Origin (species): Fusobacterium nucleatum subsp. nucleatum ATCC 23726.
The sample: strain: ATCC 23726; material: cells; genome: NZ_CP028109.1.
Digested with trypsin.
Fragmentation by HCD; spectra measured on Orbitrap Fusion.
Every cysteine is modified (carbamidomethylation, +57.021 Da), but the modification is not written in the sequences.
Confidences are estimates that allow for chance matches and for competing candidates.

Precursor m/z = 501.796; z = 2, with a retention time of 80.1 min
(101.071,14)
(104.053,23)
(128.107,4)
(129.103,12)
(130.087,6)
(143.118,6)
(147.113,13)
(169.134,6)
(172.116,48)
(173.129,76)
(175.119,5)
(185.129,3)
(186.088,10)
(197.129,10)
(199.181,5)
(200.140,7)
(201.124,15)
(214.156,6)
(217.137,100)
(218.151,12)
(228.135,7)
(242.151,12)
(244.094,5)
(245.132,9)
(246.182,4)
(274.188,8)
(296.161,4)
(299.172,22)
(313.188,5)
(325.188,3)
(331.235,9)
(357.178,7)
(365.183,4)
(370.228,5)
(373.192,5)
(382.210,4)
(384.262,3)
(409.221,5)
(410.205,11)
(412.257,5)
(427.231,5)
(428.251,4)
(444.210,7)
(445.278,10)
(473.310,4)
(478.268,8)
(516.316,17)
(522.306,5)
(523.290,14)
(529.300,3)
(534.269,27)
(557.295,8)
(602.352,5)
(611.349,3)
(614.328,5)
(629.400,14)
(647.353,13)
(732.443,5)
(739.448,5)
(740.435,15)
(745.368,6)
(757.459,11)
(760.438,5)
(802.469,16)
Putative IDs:
  MIQLANLAK picked at isotope +1, probability 0.90
  TVSIENLVK, probability 0.05
Mods: none
Bond coverage: 7 of 8
Assignments (first sequence): a2 = 217.137, imm. M = 104.053, int LAN = 299.172, y5 = 516.316, y2-NH3 = 201.124, y7-NH3 = 740.435, imm. Q = 101.071, y6 = 629.400, y1 = 147.113, y1-H2O = 129.103, y2 = 218.151, y7 = 757.459, y4 = 445.278, b2 = 245.132, y3 = 331.235, y2-H2O = 200.140, y1-NH3 = 130.087, int QLAN = 427.231, int QLA = 313.188, b3 = 373.192, int LANL = 412.257, y4-NH3 = 428.251
Probably mixed in: RYVDLIMNPEVR (3+), giving y1 = 175.119, y2 = 274.188, b4 = 534.269, y5 = 614.328, b5 = 647.353, y6 = 745.368, b6 = 760.438